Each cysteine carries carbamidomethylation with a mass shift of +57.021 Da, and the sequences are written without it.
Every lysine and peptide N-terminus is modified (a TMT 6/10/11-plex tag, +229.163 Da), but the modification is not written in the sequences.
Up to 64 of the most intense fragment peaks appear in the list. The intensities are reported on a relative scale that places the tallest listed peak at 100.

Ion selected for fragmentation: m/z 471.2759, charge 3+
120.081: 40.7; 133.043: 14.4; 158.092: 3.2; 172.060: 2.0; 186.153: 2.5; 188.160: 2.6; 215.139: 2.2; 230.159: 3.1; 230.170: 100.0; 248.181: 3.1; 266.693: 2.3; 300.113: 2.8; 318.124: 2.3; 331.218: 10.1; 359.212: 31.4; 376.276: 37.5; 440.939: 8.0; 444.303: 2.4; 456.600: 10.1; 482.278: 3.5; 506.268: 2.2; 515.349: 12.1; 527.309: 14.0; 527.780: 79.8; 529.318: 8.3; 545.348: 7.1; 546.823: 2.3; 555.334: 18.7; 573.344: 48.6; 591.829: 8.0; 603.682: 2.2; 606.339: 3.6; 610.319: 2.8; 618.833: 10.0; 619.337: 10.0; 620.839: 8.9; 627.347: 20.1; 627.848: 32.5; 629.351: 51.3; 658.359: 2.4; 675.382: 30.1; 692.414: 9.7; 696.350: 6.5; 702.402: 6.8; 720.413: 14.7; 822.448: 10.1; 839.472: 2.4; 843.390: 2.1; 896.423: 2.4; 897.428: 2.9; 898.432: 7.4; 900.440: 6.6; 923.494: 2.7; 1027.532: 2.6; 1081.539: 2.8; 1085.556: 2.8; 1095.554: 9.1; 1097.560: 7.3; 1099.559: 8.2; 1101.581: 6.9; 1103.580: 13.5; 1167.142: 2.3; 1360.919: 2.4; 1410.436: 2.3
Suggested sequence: ELTFCRK
Conf.: confident
Modifications: only the fixed ones
Formula: C57[13C]8H108N14[15N]2O16S
Calculated mass: 1410.8059 Da
Precursor error: -0.0 ppm
Matched intensity: 52%
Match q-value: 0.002
Source protein: Cytosolic Fe-S cluster assembly factor NUBP2 (NUBP2, Q9Y5Y2)
Residues: 173-179
Measured neutral mass: 1410.806 Da
Residues the ladder does not order: L2-T3
Marked peaks:
* 120.081 = imm F
* 133.043 = imm C(cam)
* 230.170 = tag ion
* 266.693 = y2^2+
* 331.218 = a1
* 359.212 = b1
* 376.276 = y1
* 444.303 = a2
* 515.349 = y2-NH3
* 527.309 = y6^2+
* 545.348 = a3
* 555.334 = b3-H2O
* 573.344 = b3
* 675.382 = y3-NH3
* 692.414 = y3
* 702.402 = b4-H2O
* 720.413 = b4
* 822.448 = y4-NH3
* 839.472 = y4
* 923.494 = y5-NH3

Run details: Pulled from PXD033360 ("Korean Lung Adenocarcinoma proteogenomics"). Sample origin: Homo sapiens. Recorded for this sample: material: lung tissue; clinical group: never-smoker lung adenocarcinoma without EGFR or ALK alteration; extract: tryptic peptides, high-pH reversed-phase fraction, global proteome; fraction: 10. Digestion protease: trypsin. Acquired on Q Exactive with HCD.